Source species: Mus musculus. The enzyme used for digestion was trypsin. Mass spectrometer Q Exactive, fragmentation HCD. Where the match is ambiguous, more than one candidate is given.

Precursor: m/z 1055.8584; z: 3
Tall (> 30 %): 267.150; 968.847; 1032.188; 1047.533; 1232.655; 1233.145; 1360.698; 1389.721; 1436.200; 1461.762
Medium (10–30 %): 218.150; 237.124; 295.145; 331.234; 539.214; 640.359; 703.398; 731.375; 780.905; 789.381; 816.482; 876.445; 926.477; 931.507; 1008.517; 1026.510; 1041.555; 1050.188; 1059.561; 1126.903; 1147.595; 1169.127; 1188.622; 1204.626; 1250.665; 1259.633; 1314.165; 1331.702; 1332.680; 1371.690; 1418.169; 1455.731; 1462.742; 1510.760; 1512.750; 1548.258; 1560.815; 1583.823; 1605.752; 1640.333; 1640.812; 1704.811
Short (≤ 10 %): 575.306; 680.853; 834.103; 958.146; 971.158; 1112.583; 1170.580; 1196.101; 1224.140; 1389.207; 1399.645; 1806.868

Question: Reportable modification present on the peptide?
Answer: No.

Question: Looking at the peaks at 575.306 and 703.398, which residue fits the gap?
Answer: Difference 128.092, in line with lysine (K) (residue mass 128.095).

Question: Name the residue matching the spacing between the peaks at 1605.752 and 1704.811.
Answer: The gap amounts to 99.059; the matching residue is valine (V) at residue mass 99.068.

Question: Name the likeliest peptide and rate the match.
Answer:
1) FFEDYGLFMREGIVTTAEQDIKEDIAK (99%)

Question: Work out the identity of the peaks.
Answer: 218.150 -> y2 | 331.234 -> y3 | 575.306 -> y5 | 703.398 -> y6 | 816.482 -> y7 | 931.507 -> y8 | 1059.561 -> y9 | 1188.622 -> y10 | 1259.633 -> y11 | 1360.698 -> y12 | 680.853 -> y12²⁺ | 1461.762 -> y13 | 731.375 -> y13²⁺ | 1560.815 -> y14 | 780.905 -> y14²⁺ | 1008.517 -> y18²⁺ | 1147.595 -> y20²⁺ | 1232.655 -> y22²⁺ | 1314.165 -> y23²⁺ | 1371.690 -> y24²⁺ | 1436.200 -> y25²⁺ | 295.145 -> b2 | 539.214 -> b4 | 1605.752 -> b13 | 1704.811 -> b14 | 1418.169 -> b24²⁺ | 1041.555 -> y9-H2O | 1170.580 -> y10-H2O | 1224.140 -> y22-NH3²⁺ | 267.150 -> a2 | 1050.188 -> parent-NH3³⁺

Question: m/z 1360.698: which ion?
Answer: Assignment for m/z 1360.698: y12, i.e. the last 12 residues (TAEQDIKEDIAK), charge 1+.

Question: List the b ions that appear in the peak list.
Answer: b2, b4, b13, b14 and b24.

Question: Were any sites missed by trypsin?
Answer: The missed-cleavage count is 2, with no cut after R10 and K22.

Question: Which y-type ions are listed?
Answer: y2, y3, y5, y6, y7, y8, y9, y10, y11, y12, y13, y14, y18, y20, y22, y23, y24 and y25.